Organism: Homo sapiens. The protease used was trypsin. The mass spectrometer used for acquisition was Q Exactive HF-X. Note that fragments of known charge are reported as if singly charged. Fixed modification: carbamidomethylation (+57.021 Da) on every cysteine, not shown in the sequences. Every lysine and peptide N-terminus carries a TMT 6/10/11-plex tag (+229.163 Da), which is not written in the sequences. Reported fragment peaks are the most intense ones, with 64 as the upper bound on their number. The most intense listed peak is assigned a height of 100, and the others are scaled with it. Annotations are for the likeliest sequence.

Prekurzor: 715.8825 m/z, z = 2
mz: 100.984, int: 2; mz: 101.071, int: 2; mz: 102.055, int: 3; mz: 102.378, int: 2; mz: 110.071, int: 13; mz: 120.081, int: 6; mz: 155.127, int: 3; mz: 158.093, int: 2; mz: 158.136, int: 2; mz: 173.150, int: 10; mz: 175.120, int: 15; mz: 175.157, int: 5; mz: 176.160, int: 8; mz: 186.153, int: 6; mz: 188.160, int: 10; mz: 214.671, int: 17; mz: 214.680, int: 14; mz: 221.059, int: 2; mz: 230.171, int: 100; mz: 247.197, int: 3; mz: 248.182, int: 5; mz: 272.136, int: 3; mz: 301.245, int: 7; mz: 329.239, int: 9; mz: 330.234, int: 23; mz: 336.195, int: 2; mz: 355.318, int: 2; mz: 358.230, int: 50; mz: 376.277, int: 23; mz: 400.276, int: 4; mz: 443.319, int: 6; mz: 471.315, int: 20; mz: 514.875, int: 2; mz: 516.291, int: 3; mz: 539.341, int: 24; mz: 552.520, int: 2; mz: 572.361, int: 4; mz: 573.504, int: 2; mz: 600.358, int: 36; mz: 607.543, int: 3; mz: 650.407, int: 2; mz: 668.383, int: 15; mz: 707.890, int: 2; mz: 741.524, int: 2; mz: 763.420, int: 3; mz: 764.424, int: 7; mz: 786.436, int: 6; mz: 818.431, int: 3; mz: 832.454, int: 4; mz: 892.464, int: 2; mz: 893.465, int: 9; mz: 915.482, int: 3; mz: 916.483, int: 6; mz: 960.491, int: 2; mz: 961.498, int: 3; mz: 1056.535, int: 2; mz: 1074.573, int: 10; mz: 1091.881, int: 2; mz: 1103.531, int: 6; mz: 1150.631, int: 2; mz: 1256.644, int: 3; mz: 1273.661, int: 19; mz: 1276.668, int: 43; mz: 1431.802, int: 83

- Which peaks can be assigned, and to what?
  175.120 -> y(1), 516.291 -> y(4), 329.239 -> b(1), 400.276 -> b(2), 471.315 -> b(3), 600.358 -> b(4), 786.436 -> b(5), 915.482 -> b(6), 1256.644 -> b(9), 158.093 -> y(1)-17, 272.136 -> y(2)-17, 301.245 -> a(1), 443.319 -> a(3), 572.361 -> a(4), 101.071 -> imm. Q, 102.055 -> imm. E, 230.171 -> cleaved tag

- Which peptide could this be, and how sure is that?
  1. VAAEWEVQNR | high